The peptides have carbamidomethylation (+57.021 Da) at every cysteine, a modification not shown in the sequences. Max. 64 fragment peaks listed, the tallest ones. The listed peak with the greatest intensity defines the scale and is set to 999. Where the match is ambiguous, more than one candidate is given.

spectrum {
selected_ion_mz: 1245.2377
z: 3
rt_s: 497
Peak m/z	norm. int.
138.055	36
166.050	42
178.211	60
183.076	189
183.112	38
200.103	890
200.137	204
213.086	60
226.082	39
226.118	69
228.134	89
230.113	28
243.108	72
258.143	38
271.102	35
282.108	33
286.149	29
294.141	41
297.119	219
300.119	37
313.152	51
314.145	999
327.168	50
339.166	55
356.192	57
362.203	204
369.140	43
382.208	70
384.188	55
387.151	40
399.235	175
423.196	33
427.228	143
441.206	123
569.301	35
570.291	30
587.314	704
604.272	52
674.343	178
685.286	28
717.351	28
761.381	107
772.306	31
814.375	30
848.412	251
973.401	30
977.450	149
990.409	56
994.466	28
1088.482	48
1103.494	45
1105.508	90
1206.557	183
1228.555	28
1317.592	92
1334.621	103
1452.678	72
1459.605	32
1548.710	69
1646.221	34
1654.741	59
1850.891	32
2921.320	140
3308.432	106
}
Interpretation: AQNLPDSSPTQNYISMHSSQNVQTQESSSPQSQK (confidence 90%)
Modified residues: none
Elemental formula: C152H241N47O61S
Calculated monoisotopic mass: 3732.6922 Da
Explained intensity: 83%
Bond coverage: 14 of 33
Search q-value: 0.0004
Neutral mass: 3732.691 Da
Matched peaks: b2-NH3 183.076; b2 200.103; int NL-CO 200.137; int PD 213.086; int PQ 226.118; int NL 228.134; int TQ 230.113; int QN 243.108; y2-NH3 258.143; int PDS-H2O 282.108; a3 286.149; b3-NH3 297.119; int PDS 300.119; int SPQ 313.152; b3 314.145; int PTQ 327.168; int QNL 356.192; y3 362.203; int PDSS 387.151; a4 399.235; b4 427.228; int PTQN 441.206; y5-H2O 569.301; y5-NH3 570.291; y5 587.314; int PTQNY 604.272; y6 674.343; y13++ 717.351; y7 761.381; y8 848.412; y9 977.450; y10-NH3 1088.482; y10 1105.508; y11 1206.557; y12-NH3 1317.592; y12 1334.621; y26 2921.320

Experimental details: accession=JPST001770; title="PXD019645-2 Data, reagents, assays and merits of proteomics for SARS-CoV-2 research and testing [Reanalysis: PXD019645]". Protease used: trypsin. MS used: Orbitrap Fusion Lumos.